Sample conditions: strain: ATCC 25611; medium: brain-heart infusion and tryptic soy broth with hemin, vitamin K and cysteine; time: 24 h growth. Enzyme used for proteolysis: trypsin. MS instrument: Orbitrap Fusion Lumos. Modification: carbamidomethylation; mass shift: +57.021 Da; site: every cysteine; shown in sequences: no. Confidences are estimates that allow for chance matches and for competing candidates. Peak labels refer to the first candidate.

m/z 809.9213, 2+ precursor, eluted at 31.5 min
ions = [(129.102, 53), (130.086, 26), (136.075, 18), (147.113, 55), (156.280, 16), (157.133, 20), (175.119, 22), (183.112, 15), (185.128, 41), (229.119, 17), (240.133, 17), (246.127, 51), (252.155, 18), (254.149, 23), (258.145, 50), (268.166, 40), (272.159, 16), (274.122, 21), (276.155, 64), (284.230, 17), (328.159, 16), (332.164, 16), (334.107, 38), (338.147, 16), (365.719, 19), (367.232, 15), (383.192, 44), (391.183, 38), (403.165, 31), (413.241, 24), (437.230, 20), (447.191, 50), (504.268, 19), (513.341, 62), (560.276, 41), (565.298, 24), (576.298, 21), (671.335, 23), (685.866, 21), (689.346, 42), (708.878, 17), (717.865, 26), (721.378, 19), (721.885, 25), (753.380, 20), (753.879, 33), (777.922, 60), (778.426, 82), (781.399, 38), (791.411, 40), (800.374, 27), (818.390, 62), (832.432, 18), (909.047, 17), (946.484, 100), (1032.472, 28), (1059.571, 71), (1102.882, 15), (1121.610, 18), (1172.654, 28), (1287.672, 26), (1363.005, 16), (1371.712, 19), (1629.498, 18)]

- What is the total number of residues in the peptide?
  Length: 14 residues.

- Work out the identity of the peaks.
  y1-H2O 129.102, y1-NH3 130.086, y1 147.113, a2 157.133, b2 185.128, int(DL) 229.119, y2-H2O 258.145, b3-CH4SO 268.166, y2 276.155, b3 332.164, int(AM[+15.9949]D) 334.107, b4-CH4SO 383.192, y3 391.183, b4 447.191, y4 504.268, b5 560.276, y6-H2O 671.335, y12-CH4SO^2 685.866, y6 689.346, y12^2 717.865, y13-CH4SO^2 721.378, y13-CH4SO^2 isotope 721.885, y13^2 753.380, y13^2 isotope 753.879, prec-CH4SO^2 777.922, prec-CH4SO^2 isotope 778.426, y7-H2O 800.374, y7 818.390, y8 946.484, y9 1059.571, y10 1172.654, y11 1287.672

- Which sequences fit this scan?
  IAM[+15.9949]DLLKEGQIDEK (0.99)

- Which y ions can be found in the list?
  y1, y2, y3, y4, y6, y7, y8, y9, y10, y11, y12 and y13.

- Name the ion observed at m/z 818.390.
  Peak at m/z 818.390, assigned y7: the last 7 residues (EGQIDEK), charge 1+.

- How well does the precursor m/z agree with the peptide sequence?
  Since the calculated m/z is 809.9215, the error works out to -0.2 ppm.